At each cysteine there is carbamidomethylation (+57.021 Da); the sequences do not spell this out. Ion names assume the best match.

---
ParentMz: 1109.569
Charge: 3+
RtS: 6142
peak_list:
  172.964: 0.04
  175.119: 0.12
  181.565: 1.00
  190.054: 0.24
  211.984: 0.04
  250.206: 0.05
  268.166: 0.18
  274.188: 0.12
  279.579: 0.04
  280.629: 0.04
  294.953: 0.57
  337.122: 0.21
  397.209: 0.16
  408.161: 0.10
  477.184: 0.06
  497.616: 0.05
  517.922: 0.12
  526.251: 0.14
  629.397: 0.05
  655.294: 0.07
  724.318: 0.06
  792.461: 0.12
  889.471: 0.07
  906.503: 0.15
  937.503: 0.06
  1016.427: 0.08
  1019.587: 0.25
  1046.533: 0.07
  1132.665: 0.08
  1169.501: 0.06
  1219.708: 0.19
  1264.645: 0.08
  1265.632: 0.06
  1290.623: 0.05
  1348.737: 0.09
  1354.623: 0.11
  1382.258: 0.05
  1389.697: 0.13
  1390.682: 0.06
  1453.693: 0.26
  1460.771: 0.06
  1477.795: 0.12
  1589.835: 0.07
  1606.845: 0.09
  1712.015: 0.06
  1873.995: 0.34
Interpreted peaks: y1 +R (175.119) | y2 +V (274.188) | y5 +LLE (629.397) | y6 +Y (792.461) | y7 +N (906.503) | y8 +L (1019.587) | y9 +I (1132.665) | y10 +S (1219.708) | y11 +E (1348.737) | y12 +E (1477.795) | y13 +E (1606.845) | y15 +PK(ac) (1873.995) | y15²⁺ (937.503) | b1 +(ac)-M(ox) (190.054) | b2 +F (337.122) | b3 +A (408.161) | b9 (1016.427) | b12 +PQI (1354.623) | b13 +V (1453.693) | y7-NH3 (889.471) | y12-NH3 (1460.771) | b4-H2O (477.184) | b12-CH4SO (1290.623) | b13-CH4SO (1389.697) | int(PK(ac)) (268.166) | int(PK(ac)E) (397.209) | int(PK(ac)EE) (526.251) | int(PK(ac)EEE) (655.294)
Peptide: (ac)-M(ox)FASAGQQHPQIVPK(ac)EEESILNYLLEVR
Assignment confidence: almost certain
Chemical formula: C148H232N38O47S | Calculated mass: 3325.6653 Da | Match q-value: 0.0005 | Protein: Cu(2+) suppressing and bleomycin sensitive protein 1 (CUB1, Q08977) | Measured neutral mass: 3325.685 Da

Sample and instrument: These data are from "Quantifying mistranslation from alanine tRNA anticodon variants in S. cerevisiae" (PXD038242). Sample organism: Saccharomyces cerevisiae. Digested with trypsin. Run on Orbitrap Eclipse, fragmented with HCD.